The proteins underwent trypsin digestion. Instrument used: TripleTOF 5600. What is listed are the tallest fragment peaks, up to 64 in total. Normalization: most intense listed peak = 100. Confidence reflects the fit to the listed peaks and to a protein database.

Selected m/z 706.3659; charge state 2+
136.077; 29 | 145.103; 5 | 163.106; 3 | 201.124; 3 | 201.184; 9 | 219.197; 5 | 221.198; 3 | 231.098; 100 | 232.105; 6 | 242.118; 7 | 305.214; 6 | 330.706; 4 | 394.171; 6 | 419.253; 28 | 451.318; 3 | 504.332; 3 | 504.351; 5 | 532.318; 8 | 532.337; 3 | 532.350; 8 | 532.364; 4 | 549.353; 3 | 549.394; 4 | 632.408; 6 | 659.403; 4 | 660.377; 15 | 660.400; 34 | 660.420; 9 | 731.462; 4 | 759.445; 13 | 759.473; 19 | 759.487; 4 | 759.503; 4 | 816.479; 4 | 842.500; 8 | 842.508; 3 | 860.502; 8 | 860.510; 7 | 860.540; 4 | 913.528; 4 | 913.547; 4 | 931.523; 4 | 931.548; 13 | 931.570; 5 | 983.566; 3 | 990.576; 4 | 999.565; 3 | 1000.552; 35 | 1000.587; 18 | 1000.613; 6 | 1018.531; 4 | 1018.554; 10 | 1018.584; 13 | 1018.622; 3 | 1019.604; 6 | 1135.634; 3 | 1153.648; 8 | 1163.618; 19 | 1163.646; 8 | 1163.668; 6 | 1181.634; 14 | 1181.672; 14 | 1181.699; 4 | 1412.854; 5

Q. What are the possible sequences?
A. (+304.21)-NLQVTASYPD, very strong, 99%

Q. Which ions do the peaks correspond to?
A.
mz,ion
136.08,immonium Y
201.12,int(VT)
231.10,y2
305.21,tag ion
419.25,b1
504.35,a2
532.34,b2
632.41,a3
660.40,b3
759.47,b4
842.50,b5-H2O
860.51,b5
913.55,b6-H2O
931.55,b6
1000.59,b7-H2O
1018.58,b7
1153.65,a8
1163.65,b8-H2O
1181.63,b8

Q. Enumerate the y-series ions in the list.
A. y2.

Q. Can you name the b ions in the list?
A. b1, b2, b3, b4, b5, b6, b7 and b8.